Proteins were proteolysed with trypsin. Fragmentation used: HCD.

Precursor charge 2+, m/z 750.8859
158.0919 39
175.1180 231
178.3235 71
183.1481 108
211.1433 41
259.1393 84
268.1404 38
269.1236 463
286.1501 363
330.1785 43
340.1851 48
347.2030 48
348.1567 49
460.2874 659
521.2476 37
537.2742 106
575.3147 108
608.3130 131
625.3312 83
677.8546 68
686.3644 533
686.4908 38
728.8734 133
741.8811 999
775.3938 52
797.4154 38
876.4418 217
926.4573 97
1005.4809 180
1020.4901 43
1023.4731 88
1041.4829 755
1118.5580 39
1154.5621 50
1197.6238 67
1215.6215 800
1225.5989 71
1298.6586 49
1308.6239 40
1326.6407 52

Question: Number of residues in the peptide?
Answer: Length: 13 residues.

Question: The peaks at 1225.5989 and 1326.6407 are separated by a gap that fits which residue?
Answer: A residue mass of 101.0477, that of threonine (T), matches the observed gap of 101.0418.

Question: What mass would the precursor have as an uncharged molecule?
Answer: It is 1499.757 Da, since (m/z − 1.00728) × 2 gives that value.

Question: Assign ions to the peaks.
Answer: y(1) +R (175.12), y(3) +AT (347.20), y(4) +I (460.29), y(5) +D (575.31), y(7) +AE (775.39), y(8) +T (876.44), y(9) +E (1005.48), y(10) +I (1118.56), y(11) +P (1215.62), y(11) 2+ (608.31), y(12) 2+ +R (686.36), b(2) +ER (286.15), b(5) +PIE (625.33), b(7) +TA (797.42), b(8) +E (926.46), b(9) +D (1041.48), b(9) 2+ (521.25), b(10) +I (1154.56), b(11) +A (1225.60), b(12) +T (1326.64), y(1)-NH3 (158.09), y(2)-NH3 (259.14), y(3)-NH3 (330.18), y(12)-NH3 2+ (677.85), b(2)-H2O (268.14), b(2)-NH3 (269.12), b(9)-H2O (1023.47), a(12) (1298.66), p-H2O 2+ (741.88), int PI-CO (183.15), int PI (211.14), int PIE (340.19)

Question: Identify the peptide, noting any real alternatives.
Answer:
1) ERPIETAEDIATR: confident